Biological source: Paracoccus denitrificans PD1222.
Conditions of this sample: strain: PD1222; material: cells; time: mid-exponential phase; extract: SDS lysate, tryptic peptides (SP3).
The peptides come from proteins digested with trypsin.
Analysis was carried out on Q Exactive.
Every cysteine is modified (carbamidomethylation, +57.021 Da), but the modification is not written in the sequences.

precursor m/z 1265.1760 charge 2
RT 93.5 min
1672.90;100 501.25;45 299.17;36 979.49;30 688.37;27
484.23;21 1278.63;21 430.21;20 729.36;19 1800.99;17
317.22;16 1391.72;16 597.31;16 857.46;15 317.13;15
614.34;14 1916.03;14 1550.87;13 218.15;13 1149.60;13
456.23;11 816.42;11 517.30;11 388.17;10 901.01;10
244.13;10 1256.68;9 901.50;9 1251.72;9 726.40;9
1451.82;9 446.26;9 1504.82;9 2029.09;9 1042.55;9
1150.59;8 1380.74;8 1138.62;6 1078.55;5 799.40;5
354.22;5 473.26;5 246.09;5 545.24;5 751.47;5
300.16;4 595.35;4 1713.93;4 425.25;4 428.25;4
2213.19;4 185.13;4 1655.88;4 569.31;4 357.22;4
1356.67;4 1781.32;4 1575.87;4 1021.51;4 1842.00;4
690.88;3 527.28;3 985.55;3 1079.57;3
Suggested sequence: ALNMALDKPALIEAVYQGNAEVAK
Posterior probability: 0.99
Other contenders: n/a
Modified residues: none
Molecular formula: C112H185N29O35S
Calculated mass: 2528.3309 Da
Mass error: +2.6 ppm
Backbone bonds with an ion: 20 of 23
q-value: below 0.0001
Neutral mass: 2528.337 Da
Residues the ladder does not order: A1-L2, G18-N19, A23-K24
Fragment matches:
1672.90;100(y16) 501.25;45(b5) 299.17;36(b3) 979.49;30(y9) 688.37;27(y7)
484.23;21(b5-NH3) 1278.63;21(y12) 430.21;20(b4) 729.36;19(b7) 1800.99;17(y17)
317.22;16(y3) 1391.72;16(y13) 597.31;16(b6-NH3) 857.46;15(b8) 317.13;15(internal NMA)
614.34;14(b6) 1916.03;14(y18) 1550.87;13(b15) 218.15;13(y2) 1149.60;13(y11)
456.23;11(n/a) 816.42;11(y8) 517.30;11(y5) 388.17;10(n/a) 901.01;10(y17++)
244.13;10(internal DK) 1256.68;9(prec-NH3++) 901.50;9(n/a) 1251.72;9(b12) 726.40;9(b14++)
1451.82;9(n/a) 446.26;9(y4) 1504.82;9(y14) 2029.09;9(y19) 1042.55;9(b20++)
1150.59;8(n/a) 1380.74;8(b13) 1138.62;6(b11) 1078.55;5(y10) 799.40;5(y8-NH3)
354.22;5(n/a) 473.26;5(a5) 246.09;5(internal NM) 545.24;5(n/a) 751.47;5(n/a)
300.16;4(internal ALD) 595.35;4(internal PALIEA) 1713.93;4(b16) 425.25;4(n/a) 428.25;4(y4-H2O)
2213.19;4(y21-H2O) 185.13;4(b2) 1655.88;4(y16-NH3) 569.31;4(n/a) 357.22;4(internal LDK)
1356.67;4(n/a) 1781.32;4(n/a) 1575.87;4(y15) 1021.51;4(n/a) 1842.00;4(b17)
690.88;3(b13++) 527.28;3(n/a) 985.55;3(n/a) 1079.57;3(n/a)